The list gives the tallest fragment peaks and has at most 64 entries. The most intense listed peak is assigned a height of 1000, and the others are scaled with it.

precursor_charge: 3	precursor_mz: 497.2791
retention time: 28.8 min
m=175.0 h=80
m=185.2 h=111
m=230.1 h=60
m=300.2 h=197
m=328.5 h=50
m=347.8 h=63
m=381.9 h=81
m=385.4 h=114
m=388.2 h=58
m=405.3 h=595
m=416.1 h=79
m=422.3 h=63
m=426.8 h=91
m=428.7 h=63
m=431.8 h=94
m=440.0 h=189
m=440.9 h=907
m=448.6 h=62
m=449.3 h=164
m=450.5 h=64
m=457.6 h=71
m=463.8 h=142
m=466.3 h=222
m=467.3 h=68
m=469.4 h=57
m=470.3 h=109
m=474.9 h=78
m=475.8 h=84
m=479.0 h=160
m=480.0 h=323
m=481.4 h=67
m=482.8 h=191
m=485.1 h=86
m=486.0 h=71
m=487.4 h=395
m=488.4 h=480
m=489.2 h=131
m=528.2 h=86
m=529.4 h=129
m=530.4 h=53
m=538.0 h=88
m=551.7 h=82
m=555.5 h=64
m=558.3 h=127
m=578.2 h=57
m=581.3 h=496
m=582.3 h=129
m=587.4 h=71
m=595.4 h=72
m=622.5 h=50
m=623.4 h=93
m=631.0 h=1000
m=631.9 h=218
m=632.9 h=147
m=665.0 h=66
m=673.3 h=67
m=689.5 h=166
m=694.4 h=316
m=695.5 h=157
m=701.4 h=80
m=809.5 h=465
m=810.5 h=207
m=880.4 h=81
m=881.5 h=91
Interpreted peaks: y6 = 558.3; y7 +M = 689.5; y10^2+ +QEK = 538.0; y11^2+ +D = 595.4; y12^2+ +A = 631.0; y13^3+ +K = 463.8; b2 +TK = 230.1; b4 +AD = 416.1; b6 +QE = 673.3; b10^2+ = 551.7; b11^2+ +A = 587.4; y3-17 = 300.2
Proposed sequence: TKADQEKMGIALGK
How sure: near certain
Modifications: none
Chemical formula: C63H112N18O21S
Calculated monoisotopic mass: 1488.7970 Da
Mass error: +12.4 ppm
Bonds covered: 9 of 13
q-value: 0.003
Order not fixed by the main ion series: Q5-E6, G9-I10, L12-K14

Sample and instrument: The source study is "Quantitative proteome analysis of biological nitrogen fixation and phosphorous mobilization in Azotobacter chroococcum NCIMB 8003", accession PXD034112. The sample: organism: Azotobacter chroococcum; strain: NCIMB 8003; material: cells. Proteolysis: trypsin. Fragmentation: CID; instrument: Orbitrap Fusion. Expect fragment mass errors of up to 0.5 m/z.